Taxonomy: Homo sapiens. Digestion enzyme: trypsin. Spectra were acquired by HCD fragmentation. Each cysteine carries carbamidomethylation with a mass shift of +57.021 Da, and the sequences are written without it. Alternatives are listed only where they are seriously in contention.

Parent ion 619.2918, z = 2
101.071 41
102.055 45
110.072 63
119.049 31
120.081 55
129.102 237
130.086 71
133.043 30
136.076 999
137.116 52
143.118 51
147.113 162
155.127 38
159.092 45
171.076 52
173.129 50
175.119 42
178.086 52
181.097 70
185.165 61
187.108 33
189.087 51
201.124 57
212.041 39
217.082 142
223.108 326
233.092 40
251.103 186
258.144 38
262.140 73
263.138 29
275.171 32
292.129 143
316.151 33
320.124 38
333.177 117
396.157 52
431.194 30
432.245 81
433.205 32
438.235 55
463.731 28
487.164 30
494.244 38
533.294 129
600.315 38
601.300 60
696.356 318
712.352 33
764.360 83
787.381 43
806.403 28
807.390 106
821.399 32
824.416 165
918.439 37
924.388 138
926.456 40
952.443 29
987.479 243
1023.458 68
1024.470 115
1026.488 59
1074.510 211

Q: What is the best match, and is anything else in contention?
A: YSYQYTVAN[+0.9840]K
Conf.: 99%

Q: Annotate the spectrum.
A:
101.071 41 immonium Q
102.055 45 unknown
110.072 63 unknown
119.049 31 unknown
120.081 55 unknown
129.102 237 y1-18
130.086 71 y1-17
133.043 30 unknown
136.076 999 immonium Y
137.116 52 unknown
143.118 51 unknown
147.113 162 y1
155.127 38 unknown
159.092 45 unknown
171.076 52 unknown
173.129 50 int. TV-28
175.119 42 unknown
178.086 52 unknown
181.097 70 unknown
185.165 61 unknown
187.108 33 unknown
189.087 51 unknown
201.124 57 int. TV
212.041 39 unknown
217.082 142 unknown
223.108 326 a2
233.092 40 b2-18
251.103 186 b2
258.144 38 y5-18(2+)
262.140 73 y2
263.138 29 unknown
275.171 32 unknown
292.129 143 int. YQ
316.151 33 y3-17
320.124 38 unknown
333.177 117 y3
396.157 52 b3-18
431.194 30 unknown
432.245 81 y4
433.205 32 unknown
438.235 55 unknown
463.731 28 unknown
487.164 30 unknown
494.244 38 y8(2+)
533.294 129 y5
600.315 38 unknown
601.300 60 unknown
696.356 318 y6
712.352 33 unknown
764.360 83 unknown
787.381 43 unknown
806.403 28 y7-18
807.390 106 y7-17
821.399 32 unknown
824.416 165 y7
918.439 37 unknown
924.388 138 unknown
926.456 40 unknown
952.443 29 unknown
987.479 243 y8
1023.458 68 unknown
1024.470 115 unknown
1026.488 59 unknown
1074.510 211 y9

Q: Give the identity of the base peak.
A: m/z 136.076 is identified as immonium Y, representing the immonium ion of tyrosine.

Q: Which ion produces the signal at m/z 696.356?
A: At m/z 696.356: y6, corresponding to the last 6 residues (YTVANK), charge 1+.